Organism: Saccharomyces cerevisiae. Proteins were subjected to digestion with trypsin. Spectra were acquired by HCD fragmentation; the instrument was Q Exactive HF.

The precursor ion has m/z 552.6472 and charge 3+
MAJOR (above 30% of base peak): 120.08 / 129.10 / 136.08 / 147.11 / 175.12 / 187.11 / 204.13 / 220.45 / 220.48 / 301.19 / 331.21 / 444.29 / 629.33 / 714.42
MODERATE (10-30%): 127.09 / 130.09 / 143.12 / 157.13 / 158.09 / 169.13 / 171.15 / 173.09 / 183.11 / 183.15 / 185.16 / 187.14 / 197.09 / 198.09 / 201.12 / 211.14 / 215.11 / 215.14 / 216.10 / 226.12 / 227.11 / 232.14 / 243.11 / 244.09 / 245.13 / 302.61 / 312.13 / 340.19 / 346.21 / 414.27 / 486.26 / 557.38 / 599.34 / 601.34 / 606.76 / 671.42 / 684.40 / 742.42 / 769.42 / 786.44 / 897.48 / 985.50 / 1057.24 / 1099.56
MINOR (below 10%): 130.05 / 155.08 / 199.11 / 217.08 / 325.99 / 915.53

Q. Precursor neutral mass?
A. That works out to 1654.920 Da: (m/z − 1.00728) × 3.

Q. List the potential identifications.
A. {"SRIQSGLQDNLLVGR": "99%"}

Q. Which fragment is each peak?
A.
158.09 y1-NH3
175.12 y1
215.11 y2-NH3
227.11 b2-NH3
232.14 y2
331.21 y3
444.29 y4
557.38 y5
601.34 a6
629.33 b6
671.42 y6
714.42 a7
742.42 b7
769.42 y7-NH3
786.44 y7
897.48 y8-NH3
985.50 b9

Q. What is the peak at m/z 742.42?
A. The ion observed at m/z 742.42 is b7. It represents the first 7 residues (SRIQSGL), charge 1+.

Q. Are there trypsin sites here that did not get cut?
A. The peptide has 1, after R2.

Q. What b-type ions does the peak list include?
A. b6, b7 and b9.

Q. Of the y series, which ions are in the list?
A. y1, y2, y3, y4, y5, y6 and y7.